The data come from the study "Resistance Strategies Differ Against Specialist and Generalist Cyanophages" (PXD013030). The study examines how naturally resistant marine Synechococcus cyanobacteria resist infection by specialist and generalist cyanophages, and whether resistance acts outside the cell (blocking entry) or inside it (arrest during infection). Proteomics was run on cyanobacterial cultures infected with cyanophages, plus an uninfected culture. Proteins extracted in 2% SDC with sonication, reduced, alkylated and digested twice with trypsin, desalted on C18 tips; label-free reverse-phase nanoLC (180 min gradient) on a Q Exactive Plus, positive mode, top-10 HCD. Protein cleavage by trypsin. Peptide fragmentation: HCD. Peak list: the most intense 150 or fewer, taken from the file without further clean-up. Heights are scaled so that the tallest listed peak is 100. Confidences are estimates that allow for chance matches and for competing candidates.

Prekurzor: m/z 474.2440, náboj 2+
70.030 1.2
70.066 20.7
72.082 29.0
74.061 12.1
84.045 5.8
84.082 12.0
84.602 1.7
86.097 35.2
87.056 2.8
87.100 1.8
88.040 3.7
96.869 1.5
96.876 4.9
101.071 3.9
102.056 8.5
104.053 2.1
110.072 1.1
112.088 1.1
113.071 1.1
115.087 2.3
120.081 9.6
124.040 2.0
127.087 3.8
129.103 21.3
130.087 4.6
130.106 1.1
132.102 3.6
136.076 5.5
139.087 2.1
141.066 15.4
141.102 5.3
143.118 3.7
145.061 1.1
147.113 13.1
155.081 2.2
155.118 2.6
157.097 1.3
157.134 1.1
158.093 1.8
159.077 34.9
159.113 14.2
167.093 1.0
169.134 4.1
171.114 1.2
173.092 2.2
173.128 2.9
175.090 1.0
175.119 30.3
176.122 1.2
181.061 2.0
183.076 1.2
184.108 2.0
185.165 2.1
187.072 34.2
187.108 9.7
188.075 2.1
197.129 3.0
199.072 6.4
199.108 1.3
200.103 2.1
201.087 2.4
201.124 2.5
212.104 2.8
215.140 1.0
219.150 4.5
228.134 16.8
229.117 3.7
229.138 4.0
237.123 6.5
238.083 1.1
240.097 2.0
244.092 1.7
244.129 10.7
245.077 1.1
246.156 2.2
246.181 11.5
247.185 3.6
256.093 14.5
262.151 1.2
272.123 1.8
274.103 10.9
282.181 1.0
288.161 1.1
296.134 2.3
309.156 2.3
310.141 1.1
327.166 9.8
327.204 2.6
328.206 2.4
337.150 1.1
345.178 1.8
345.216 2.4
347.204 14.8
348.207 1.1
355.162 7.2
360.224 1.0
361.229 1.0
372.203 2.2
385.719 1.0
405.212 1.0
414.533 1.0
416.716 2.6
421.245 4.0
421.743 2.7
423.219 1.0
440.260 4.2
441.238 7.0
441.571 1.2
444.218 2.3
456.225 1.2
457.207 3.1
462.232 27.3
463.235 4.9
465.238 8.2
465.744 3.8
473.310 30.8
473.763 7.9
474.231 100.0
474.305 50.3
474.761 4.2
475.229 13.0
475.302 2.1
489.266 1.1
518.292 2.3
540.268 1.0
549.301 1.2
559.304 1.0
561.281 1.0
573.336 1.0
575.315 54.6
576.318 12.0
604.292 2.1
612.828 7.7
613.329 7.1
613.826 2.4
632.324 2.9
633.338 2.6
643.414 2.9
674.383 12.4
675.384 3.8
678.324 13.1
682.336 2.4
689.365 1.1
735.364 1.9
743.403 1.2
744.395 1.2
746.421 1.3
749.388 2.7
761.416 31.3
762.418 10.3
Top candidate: GESVLDTAR (confidence 0.99)
Mods: none
Formula: C38H66N12O16
Monoisotopic mass: 946.4720 Da
Intensity explained: 44%
Bonds covered: 7 of 8
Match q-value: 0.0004
Observed mass: 946.473 Da
Marked peaks: 72.082: immonium V; 74.061: immonium T; 84.045: immonium E-H2O; 86.097: immonium L/I; 87.100: immonium L/I 13C; 88.040: immonium D; 102.056: immonium E; 112.088: immonium R-NH3; 155.081: internal TA-H2O; 158.093: y(1)-NH3; 159.077: a(2); 159.113: internal SV-CO; 173.092: internal TA; 175.119: y(1); 176.122: y(1) 13C; 187.072: b(2); 187.108: internal SV; 188.075: b(2) 13C; 201.124: internal LD-CO; 229.117: internal LD; 246.156: y(2); 256.093: b(3)-H2O; 274.103: b(3); 288.161: y(5)++; 347.204: y(3); 348.207: y(3) 13C; 355.162: b(4)-H2O; 372.203: y(7)-H2O++; 444.218: y(4)-H2O; 462.232: y(4); 463.235: y(4) 13C; 465.238: parent-H2O++; 465.744: parent-H2O++ 13C; 575.315: y(5); 576.318: y(5) 13C; 674.383: y(6); 675.384: y(6) 13C; 743.403: y(7)-H2O; 744.395: y(7)-NH3; 761.416: y(7); 762.418: y(7) 13C